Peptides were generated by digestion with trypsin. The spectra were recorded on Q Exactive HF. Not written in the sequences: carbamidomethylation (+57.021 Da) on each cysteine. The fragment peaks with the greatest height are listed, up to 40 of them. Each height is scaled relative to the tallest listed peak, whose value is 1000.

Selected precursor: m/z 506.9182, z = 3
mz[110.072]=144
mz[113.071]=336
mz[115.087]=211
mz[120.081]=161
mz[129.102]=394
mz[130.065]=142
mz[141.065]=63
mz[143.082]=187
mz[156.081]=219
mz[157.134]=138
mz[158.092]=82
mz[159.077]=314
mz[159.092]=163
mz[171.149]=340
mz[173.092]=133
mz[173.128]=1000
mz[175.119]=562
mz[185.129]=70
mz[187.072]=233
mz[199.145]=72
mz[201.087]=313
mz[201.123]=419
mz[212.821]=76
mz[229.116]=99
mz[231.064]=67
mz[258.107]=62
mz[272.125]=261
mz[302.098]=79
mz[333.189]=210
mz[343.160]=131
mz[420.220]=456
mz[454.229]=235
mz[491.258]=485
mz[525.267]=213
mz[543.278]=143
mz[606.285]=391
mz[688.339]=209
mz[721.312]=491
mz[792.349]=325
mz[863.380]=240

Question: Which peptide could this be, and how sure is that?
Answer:
1) SLAEAALAADDASSAR (prob. 99%)

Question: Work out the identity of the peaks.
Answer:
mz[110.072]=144 n/a
mz[113.071]=336 n/a
mz[115.087]=211 internal-AA-28
mz[120.081]=161 n/a
mz[129.102]=394 n/a
mz[130.065]=142 n/a
mz[141.065]=63 internal-AS-18
mz[143.082]=187 internal-AA
mz[156.081]=219 n/a
mz[157.134]=138 internal-LA-28
mz[158.092]=82 y1-17
mz[159.077]=314 internal-AS
mz[159.092]=163 n/a
mz[171.149]=340 n/a
mz[173.092]=133 internal-AE-28
mz[173.128]=1000 a2
mz[175.119]=562 y1
mz[185.129]=70 internal-LA
mz[187.072]=233 internal-AD
mz[199.145]=72 n/a
mz[201.087]=313 internal-AE
mz[201.123]=419 b2
mz[212.821]=76 n/a
mz[229.116]=99 n/a
mz[231.064]=67 internal-DD
mz[258.107]=62 internal-AAD
mz[272.125]=261 internal-AEA
mz[302.098]=79 internal-ADD
mz[333.189]=210 y3
mz[343.160]=131 internal-AEAA
mz[420.220]=456 y4
mz[454.229]=235 b5-18
mz[491.258]=485 y5
mz[525.267]=213 b6-18
mz[543.278]=143 b6
mz[606.285]=391 y6
mz[688.339]=209 n/a
mz[721.312]=491 y7
mz[792.349]=325 y8
mz[863.380]=240 y9